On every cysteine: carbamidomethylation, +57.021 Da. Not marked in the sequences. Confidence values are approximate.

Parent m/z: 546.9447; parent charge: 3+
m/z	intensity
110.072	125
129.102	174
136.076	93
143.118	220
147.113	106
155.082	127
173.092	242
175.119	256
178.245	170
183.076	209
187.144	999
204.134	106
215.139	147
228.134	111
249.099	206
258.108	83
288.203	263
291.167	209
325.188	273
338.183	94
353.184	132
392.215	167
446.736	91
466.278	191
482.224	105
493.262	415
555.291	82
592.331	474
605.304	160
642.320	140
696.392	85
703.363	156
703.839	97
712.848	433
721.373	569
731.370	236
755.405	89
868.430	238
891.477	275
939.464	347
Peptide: TLGGTGGGVAHNEAELR [90%]
PTMs: none | Elemental formula: C67H111N23O25 | Calculated mass: 1637.8121 Da | Intensity explained: 39% | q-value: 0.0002 | Measured neutral mass: 1637.812 Da | Cleavage: one end was not made by the enzyme | Order not fixed by the main ion series: T1-L2, G3-T5, G6-V9, N12-E15
Explained peaks:
Imm-H: 110.07
y1: 175.12
a2: 187.14
b2: 215.14
internal LGG: 228.13
y2: 288.20
y12^2: 605.30
y15-18^2: 703.84
y15^2: 712.85
y6: 731.37
y7: 868.43
y8: 939.46

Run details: organism=Moorella thermoacetica ATCC 39073. The sample was digested using trypsin. Acquisition details: instrument Orbitrap Fusion Lumos, fragmentation HCD.